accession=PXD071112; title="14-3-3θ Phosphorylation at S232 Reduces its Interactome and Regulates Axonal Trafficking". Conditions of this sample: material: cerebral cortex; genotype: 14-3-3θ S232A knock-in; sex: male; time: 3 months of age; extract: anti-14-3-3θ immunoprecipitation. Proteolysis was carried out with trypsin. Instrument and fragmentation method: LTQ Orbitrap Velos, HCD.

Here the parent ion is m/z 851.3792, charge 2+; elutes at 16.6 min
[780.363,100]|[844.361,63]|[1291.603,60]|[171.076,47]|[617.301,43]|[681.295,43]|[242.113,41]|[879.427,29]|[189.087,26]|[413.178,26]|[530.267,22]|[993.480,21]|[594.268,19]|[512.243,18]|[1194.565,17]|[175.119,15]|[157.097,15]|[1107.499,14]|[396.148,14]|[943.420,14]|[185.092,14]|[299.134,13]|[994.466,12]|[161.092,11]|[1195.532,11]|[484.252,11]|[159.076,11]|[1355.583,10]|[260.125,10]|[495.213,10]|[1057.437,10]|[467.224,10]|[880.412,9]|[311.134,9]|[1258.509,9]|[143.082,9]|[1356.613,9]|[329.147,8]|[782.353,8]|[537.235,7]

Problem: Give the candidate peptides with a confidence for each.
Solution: STASPSNNVYSGGSM[+15.9949]AR - 0.99

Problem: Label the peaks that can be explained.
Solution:
a2	161.092
b2-H2O	171.076
y1	175.119
b2	189.087
b3-H2O	242.113
b3	260.125
PSN internal	299.134
b4-H2O	329.147
PSNN internal	413.178
PSNNV internal	512.243
y6-CH4SO	530.267
y5	537.235
y6	594.268
y7-CH4SO	617.301
y7	681.295
y8-CH4SO	780.363
y8	844.361
y9-CH4SO	879.427
y9	943.420
y13-CH4SO	1291.603
y13	1355.583

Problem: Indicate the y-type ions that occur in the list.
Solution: y1, y5, y6, y7, y8, y9 and y13.

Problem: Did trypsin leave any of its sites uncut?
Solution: No.

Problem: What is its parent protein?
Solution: Serine/threonine-protein kinase MARK1 (Mark1, Q8VHJ5), residues 485 to 501.